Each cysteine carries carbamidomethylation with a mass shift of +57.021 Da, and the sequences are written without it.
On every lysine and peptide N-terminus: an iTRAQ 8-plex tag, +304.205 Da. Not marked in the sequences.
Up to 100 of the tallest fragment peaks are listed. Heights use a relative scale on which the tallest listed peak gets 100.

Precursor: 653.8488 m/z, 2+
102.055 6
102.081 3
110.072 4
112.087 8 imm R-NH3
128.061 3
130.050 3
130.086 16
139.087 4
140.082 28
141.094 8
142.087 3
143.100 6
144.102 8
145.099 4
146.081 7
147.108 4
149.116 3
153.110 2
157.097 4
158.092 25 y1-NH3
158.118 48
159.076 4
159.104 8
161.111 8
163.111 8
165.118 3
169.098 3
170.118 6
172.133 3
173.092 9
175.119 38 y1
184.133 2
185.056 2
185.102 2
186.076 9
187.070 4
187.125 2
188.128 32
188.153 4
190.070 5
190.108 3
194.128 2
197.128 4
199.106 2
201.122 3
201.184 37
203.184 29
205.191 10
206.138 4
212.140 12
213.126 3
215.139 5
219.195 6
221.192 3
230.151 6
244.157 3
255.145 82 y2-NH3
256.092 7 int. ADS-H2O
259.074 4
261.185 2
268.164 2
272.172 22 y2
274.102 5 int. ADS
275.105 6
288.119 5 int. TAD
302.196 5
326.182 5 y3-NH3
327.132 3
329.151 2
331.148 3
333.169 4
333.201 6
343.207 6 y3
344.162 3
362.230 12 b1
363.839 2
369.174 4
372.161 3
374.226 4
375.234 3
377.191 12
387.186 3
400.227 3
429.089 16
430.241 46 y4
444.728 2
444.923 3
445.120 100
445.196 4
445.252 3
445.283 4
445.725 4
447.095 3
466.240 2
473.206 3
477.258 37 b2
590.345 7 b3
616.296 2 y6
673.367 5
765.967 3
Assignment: GDLTADSAPR
Estimated confidence: very high
Close rivals: n/a
Molecular formula: C47[13C]7H91N16[15N]O20
Precursor error: -0.1 ppm
Matched intensity: 33%
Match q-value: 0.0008
Residues whose order the peaks leave open: A5-D6

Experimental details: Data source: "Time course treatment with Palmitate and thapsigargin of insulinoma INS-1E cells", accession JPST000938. Sample species: Rattus rattus. Experimental condition: material: INS-1E insulinoma cells; strain: INS-1E. The proteins had been digested by trypsin. Fragmentation was carried out by HCD, with LTQ Orbitrap Velos as the instrument.